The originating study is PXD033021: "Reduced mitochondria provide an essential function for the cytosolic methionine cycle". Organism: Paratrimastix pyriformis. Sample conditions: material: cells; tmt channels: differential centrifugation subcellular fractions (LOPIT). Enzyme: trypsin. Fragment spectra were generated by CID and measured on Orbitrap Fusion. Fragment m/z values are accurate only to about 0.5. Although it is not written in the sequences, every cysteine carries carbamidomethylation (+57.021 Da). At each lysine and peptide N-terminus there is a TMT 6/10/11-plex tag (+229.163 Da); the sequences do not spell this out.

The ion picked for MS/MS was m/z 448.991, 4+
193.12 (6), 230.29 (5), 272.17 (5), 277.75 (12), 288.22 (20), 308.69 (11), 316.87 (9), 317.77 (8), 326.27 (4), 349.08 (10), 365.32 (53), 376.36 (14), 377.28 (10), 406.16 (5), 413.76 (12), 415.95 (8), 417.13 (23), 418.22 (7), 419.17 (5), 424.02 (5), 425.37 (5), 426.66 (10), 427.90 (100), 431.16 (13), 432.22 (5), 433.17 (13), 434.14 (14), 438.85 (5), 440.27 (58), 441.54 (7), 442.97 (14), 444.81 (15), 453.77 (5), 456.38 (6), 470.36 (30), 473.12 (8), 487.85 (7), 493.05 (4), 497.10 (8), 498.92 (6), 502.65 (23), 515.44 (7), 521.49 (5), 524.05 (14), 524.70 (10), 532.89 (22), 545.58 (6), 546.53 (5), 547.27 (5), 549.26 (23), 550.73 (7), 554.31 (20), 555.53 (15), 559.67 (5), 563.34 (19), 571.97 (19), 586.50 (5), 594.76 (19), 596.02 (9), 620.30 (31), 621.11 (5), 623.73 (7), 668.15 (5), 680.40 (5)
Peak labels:
mz,ion
277.75,y4++
288.22,y2+
365.32,b4++
413.76,b5++
417.13,y3+
418.22,y3+ iso1
427.90,y6++
444.81,precursor-H2O++++
470.36,b6++
532.89,y8++
554.31,y4+
563.34,b7++
620.30,b8++
Rank 1: NNRDPIWNHELR, probability 99%
Intensity explained: 43% | Protein's organism: Paratrimastix pyriformis | Neutral mass: 1791.935 Da | Residues whose order the peaks leave open: N1-D4, L11-R12